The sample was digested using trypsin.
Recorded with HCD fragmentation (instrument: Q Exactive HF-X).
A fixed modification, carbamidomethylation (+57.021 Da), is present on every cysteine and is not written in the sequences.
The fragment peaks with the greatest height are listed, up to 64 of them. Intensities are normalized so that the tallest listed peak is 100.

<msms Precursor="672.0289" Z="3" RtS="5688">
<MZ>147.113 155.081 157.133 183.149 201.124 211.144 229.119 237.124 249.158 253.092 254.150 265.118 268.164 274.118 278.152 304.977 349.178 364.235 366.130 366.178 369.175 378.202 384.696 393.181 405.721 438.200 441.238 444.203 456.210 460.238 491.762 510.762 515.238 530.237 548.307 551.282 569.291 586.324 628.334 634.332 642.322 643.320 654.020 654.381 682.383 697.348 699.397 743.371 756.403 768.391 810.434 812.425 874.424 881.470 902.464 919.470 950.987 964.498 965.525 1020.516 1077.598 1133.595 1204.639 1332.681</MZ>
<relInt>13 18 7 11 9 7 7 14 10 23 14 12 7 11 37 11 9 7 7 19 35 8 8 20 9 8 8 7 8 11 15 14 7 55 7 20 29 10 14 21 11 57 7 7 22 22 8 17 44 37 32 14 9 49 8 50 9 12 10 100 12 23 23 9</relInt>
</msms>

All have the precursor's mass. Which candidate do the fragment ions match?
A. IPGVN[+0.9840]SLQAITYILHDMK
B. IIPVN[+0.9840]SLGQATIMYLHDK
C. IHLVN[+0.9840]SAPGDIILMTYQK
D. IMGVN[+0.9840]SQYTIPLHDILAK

Pick A, IPGVN[+0.9840]SLQAITYILHDMK. Count of matched b and y ions: 21 for A, 6 for B, 3 for C and 2 for D.

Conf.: probable
Peak annotations:
| m/z | ion |
|---|---|
| 147.11 | y1 |
| 155.08 | PG internal |
| 183.15 | a2 |
| 201.12 | SL internal |
| 211.14 | b2 |
| 237.12 | TY-CO internal |
| 253.09 | HD internal |
| 254.15 | PGV internal |
| 265.12 | TY internal |
| 268.16 | b3 |
| 278.15 | y2 |
| 364.24 | ILH internal |
| 366.18 | LHD internal |
| 369.18 | PGVN[+0.9840] internal |
| 378.20 | ITY internal |
| 393.18 | y3 |
| 456.21 | PGVN[+0.9840]S internal |
| 460.24 | y7 2+ |
| 510.76 | y8 2+ |
| 530.24 | y4 |
| 551.28 | b6-H2O |
| 569.29 | b6 |
| 634.33 | y17 3+ |
| 643.32 | y5 |
| 654.38 | a7 |
| 682.38 | b7 |
| 756.40 | y6 |
| 810.43 | b8 |
| 881.47 | b9 |
| 902.46 | y16 2+ |
| 919.47 | y7 |
| 950.99 | y17 2+ |
| 1020.52 | y8 |
| 1077.60 | b11-H2O |
| 1133.60 | y9 |
| 1204.64 | y10 |
| 1332.68 | y11 |